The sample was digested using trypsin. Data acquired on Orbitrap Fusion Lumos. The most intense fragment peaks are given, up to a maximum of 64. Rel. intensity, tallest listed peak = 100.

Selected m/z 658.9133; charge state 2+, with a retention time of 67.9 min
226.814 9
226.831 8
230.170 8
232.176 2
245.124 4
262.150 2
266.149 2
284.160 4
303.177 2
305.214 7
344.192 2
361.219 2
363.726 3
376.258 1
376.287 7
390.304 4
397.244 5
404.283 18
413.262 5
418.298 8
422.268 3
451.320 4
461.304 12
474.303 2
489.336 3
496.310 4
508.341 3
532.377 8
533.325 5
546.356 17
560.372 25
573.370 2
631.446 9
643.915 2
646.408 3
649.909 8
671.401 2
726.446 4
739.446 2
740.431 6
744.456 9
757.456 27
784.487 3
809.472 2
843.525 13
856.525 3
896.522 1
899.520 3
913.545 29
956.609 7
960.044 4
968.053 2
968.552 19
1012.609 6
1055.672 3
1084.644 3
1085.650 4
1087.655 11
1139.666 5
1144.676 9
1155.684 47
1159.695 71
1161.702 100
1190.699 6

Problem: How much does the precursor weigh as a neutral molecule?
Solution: That works out to 1315.812 Da: (m/z − 1.00728) × 2.

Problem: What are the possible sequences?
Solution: [+304.2071]-VGVPSVLVSR
Confidence: secure, 99%
Also possible: none

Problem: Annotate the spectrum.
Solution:
- y2-NH3, 245.124
- y2, 262.150
- int. VPS-H2O, 266.149
- int. VPS, 284.160
- whole tag, 305.214
- y3-NH3, 344.192
- y3, 361.219
- a1, 376.287
- int. PSVL, 397.244
- b1, 404.283
- b2, 461.304
- y4, 474.303
- int. PSVLV, 496.310
- a3, 532.377
- b3, 560.372
- y5, 573.370
- precursor-H2O 2+, 649.909
- b5-H2O, 726.446
- y7-H2O, 739.446
- y7-NH3, 740.431
- b5, 744.456
- y7, 757.456
- b6, 843.525
- y8, 856.525
- y9-NH3, 896.522
- y9, 913.545
- b7, 956.609
- b8, 1055.672

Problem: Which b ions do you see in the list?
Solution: b1, b2, b3, b5, b6, b7 and b8.

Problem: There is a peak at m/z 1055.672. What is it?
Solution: The peak at m/z 1055.672 is assigned to b8, which represents the first 8 residues (VGVPSVLV), charge 1+.